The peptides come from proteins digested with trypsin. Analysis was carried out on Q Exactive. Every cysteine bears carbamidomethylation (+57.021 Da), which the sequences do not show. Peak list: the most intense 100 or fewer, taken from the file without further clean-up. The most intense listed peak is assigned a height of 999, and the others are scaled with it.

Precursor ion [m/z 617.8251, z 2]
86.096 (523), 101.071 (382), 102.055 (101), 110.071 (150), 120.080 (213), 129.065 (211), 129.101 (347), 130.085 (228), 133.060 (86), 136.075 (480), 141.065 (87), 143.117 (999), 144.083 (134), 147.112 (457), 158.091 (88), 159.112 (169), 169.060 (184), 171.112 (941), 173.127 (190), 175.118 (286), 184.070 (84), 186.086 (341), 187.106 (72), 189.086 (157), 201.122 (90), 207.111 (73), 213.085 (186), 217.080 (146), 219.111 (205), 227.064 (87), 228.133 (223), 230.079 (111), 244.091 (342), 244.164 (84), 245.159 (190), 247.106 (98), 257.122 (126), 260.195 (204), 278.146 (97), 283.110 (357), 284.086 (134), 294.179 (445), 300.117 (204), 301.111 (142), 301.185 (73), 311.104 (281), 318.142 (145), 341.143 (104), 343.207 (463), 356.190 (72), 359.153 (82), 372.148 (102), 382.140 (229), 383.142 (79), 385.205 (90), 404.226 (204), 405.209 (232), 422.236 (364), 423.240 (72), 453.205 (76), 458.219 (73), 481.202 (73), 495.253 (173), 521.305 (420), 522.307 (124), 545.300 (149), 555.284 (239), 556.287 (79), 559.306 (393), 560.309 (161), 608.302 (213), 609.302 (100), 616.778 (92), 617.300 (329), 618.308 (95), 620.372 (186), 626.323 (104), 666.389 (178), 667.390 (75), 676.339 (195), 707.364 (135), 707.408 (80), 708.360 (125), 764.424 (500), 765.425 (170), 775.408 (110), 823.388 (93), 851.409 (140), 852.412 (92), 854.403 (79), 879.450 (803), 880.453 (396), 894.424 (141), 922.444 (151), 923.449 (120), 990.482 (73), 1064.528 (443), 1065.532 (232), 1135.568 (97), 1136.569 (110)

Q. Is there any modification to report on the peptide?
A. No, none.

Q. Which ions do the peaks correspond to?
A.
m/z 147.112: y1 +K
m/z 294.179: y2 +F
m/z 422.236: y3 +Q
m/z 521.305: y4 +V
m/z 620.372: y5 +V
m/z 707.408: y6 +S
m/z 764.424: y7 +G
m/z 879.450: y8 +D
m/z 1064.528: y10 +GQ
m/z 1135.568: y11 +A
m/z 171.112: b2 +VA
m/z 228.133: b3 +G
m/z 356.190: b4 +Q
m/z 129.101: y1-18
m/z 130.085: y1-17
m/z 404.226: y3-18
m/z 405.209: y3-17
m/z 990.482: y9-17
m/z 495.253: y9-18^2
m/z 453.205: b5-18
m/z 143.117: a2
m/z 257.122: int. AGQ
m/z 301.111: int. GQD
m/z 359.153: int. DGSV
m/z 372.148: int. AGQD
m/z 101.071: Imm-Q
m/z 120.080: Imm-F
m/z 423.240: y3 isotope
m/z 522.307: y4 isotope
m/z 765.425: y7 isotope
m/z 880.453: y8 isotope
m/z 1065.532: y10 isotope
m/z 1136.569: y11 isotope

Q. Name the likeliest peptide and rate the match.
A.
- VAGQDGSVVQFK (prob. 0.99)

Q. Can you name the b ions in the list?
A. b2, b3 and b4.

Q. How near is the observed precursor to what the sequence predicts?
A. The deviation from the calculated m/z of 617.8250 is +0.2 ppm.

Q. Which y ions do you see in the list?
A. y1, y2, y3, y4, y5, y6, y7, y8, y10 and y11.

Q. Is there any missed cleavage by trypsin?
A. None were missed.